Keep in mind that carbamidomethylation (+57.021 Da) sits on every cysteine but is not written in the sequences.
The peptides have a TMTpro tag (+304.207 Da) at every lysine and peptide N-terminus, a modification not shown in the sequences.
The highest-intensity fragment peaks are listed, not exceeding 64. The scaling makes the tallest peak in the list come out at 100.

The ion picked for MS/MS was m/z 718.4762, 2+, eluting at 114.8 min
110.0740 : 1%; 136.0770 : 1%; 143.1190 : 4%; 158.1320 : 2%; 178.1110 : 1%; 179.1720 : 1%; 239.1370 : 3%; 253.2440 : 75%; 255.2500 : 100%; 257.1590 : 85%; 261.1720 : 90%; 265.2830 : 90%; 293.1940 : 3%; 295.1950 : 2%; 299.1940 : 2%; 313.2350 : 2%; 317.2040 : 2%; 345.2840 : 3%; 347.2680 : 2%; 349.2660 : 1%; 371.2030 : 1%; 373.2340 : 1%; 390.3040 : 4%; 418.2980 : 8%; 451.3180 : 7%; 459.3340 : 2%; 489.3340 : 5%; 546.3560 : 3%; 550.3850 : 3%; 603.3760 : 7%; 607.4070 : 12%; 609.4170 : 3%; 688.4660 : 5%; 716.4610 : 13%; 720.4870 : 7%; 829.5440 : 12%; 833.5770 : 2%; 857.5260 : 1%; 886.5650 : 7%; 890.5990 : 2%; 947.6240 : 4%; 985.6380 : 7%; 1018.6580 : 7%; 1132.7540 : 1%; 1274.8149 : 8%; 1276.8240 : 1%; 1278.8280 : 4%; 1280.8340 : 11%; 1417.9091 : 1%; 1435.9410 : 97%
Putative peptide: LAGGIIGVK
Posterior probability: 99%
Competing matches: none
Mods: only the fixed ones | Elemental formula: C54[13C]14H120N12[15N]4O16 | Share of listed intensity explained: 29% | Backbone bonds with an ion: 8 of 8 | Observed mass: 1434.938 Da
Assignments:
a1 390.3040
b1 418.2980
y1 451.3180
b2 489.3340
b3 546.3560
y2 550.3850
b4 603.3760
y3 607.4070
a5 688.4660
b5 716.4610
y4 720.4870
b6 829.5440
y5 833.5770
b7 886.5650
y6 890.5990
y7 947.6240
b8 985.6380
y8 1018.6580
p 1435.9410

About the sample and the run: The sample analysed here came from Cricetulus griseus. Sample conditions: run type: fraction series; strain: CHO-K1 GS; material: cells; extract: tryptic peptides, high pH reversed-phase fraction; fraction: fraction 4. The digesting enzyme was trypsin. Tandem mass spectra were obtained on timsTOF Pro.